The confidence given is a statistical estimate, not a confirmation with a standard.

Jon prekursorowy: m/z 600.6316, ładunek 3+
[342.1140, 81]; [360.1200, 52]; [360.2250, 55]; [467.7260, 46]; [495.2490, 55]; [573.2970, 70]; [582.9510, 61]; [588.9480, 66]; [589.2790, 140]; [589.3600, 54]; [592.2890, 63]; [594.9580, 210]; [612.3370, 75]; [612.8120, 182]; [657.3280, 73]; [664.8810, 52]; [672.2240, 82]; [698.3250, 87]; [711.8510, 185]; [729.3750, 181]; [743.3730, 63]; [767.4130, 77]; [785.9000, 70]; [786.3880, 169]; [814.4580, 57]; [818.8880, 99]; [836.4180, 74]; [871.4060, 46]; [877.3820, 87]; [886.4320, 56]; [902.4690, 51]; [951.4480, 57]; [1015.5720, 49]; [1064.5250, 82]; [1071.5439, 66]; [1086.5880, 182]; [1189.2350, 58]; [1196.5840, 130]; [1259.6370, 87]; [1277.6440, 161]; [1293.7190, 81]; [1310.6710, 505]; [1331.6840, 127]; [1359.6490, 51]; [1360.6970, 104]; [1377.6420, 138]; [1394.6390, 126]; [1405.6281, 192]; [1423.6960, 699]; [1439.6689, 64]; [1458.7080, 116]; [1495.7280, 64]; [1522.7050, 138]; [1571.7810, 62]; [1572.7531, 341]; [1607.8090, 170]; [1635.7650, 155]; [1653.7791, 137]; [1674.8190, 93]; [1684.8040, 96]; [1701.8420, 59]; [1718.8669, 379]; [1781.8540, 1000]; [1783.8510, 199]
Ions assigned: 360.2250 = y3 | 767.4130 = y6 | 1086.5880 = y8 | 1310.6710 = y10 | 785.9000 = y12^2 | 836.4180 = y13^2 | 877.3820 = b7 | 1653.7791 = b13 | 360.1200 = b3-17 | 1522.7050 = b12-17 | 1635.7650 = b13-18 | 818.8880 = b13-17^2 | 594.9580 = prec-17^3
Call: QTM[Oxidation]LSHYRPFYVNK
Estimated probability: 99%
Formula: C82H122N22O22S | Theoretical neutral mass: 1798.8825 Da | Share of listed intensity explained: 21% | Cleavages seen: 8 of 13 | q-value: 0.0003 | Source protein: Tripartite motif-containing protein 29 (TRIM29, Q14134) | Residues: 565-578 | Stretches of unproven order: M3-L4, S5-H6, P9-Y11, V12-N13

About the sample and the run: Taxonomy: Homo sapiens. Sample details: material: esophageal biopsy. Proteins were subjected to digestion with trypsin. Note that the instrument was timsTOF Pro 2.